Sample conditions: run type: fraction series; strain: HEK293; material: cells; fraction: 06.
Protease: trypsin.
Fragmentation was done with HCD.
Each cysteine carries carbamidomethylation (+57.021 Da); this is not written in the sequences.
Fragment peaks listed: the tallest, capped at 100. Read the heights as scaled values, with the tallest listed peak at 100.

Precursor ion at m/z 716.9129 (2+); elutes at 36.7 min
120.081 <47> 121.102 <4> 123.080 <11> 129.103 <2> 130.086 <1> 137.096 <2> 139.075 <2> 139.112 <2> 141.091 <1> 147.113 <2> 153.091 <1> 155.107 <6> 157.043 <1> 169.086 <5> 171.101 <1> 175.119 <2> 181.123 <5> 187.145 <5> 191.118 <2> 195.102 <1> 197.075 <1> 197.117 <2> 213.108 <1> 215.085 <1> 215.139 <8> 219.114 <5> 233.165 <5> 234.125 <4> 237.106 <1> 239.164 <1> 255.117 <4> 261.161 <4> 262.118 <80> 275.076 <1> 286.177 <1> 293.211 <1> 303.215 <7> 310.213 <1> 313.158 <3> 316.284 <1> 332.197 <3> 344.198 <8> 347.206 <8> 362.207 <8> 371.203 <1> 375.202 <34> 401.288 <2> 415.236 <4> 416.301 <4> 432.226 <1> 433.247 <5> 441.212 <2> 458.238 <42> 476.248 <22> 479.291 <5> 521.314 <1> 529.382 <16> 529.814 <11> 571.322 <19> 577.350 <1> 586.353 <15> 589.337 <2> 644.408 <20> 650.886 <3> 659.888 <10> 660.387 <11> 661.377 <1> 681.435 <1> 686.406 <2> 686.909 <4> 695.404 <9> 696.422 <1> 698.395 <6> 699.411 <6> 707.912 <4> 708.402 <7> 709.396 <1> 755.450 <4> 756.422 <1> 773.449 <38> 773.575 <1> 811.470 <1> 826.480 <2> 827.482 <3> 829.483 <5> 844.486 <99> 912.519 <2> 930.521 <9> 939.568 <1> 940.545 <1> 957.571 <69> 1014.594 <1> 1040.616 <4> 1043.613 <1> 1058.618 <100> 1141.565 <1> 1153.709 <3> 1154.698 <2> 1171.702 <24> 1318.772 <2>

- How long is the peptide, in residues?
  12 residues long.

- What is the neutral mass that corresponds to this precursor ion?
  The value is 1431.811 Da, the product of (m/z − 1.00728) and 2.

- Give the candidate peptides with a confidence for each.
  [Carbamyl]-AFLTLAEDILRK [99%]

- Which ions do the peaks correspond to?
  imm. F 120.081
y1-H2O 129.103
y1-NH3 130.086
y1 147.113
int LT-CO 187.145
int LT 215.139
int FL-CO 233.165
a2 234.125
int FL 261.161
b2 262.118
int TLA 286.177
y2 303.215
int FLT-H2O 344.198
a3 347.206
int FLT 362.207
b3 375.202
y3 416.301
b4-H2O 458.238
b4 476.248
y8^2 479.291
y4 529.382
y9^2 529.814
b5-H2O 571.322
y10-H2O^2 577.350
y10^2 586.353
b5 589.337
y5 644.408
y11-H2O^2 650.886
y11^2 659.888
y11^2 iso1 660.387
precursor-H2O^2 707.912
precursor-NH3^2 708.402
y6-NH3 756.422
y6 773.449
y7-H2O 826.480
y7 844.486
y8-H2O 939.568
y8-NH3 940.545
y8 957.571
y9-H2O 1040.616
y9 1058.618
y10 1171.702
y11 1318.772

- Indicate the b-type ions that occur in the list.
  b2, b3, b4 and b5.

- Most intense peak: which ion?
  m/z 1058.618 is assigned as y9, that is, the last 9 residues (TLAEDILRK), charge 1+.